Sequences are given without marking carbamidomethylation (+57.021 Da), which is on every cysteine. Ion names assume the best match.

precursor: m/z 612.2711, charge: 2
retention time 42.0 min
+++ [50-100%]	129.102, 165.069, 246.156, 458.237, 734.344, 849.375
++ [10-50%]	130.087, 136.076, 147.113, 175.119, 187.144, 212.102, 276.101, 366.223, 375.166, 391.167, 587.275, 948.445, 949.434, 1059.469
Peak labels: 175.119 [y(1)] | 246.156 [y(2)] | 458.237 [y(4)] | 587.275 [y(5)] | 734.344 [y(6)] | 849.375 [y(7)] | 948.445 [y(8)] | 276.101 [b(2)] | 375.166 [b(3)] | 1059.469 [y(9)-NH3] | 212.102 [b(2)-CH4SO]
Leading candidate: M[Oxidation]QVDFEPDAR
Reliability: 99%
Mods: oxidation on M1
Formula: C51H78N14O19S
Theoretical neutral mass: 1222.5288 Da
Error: -1.0 ppm
Share of listed intensity explained: 63%
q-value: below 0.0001
Protein's organism: Cupriavidus metallidurans

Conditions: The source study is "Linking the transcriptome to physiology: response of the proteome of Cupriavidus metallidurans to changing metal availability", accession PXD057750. Sample source (organism): Cupriavidus metallidurans CH34. Sample details: medium: Tris-buffered mineral salt medium with sodium gluconate. Cleaved with trypsin. Peptides were fragmented with HCD and the spectra were recorded on Orbitrap Exploris 480.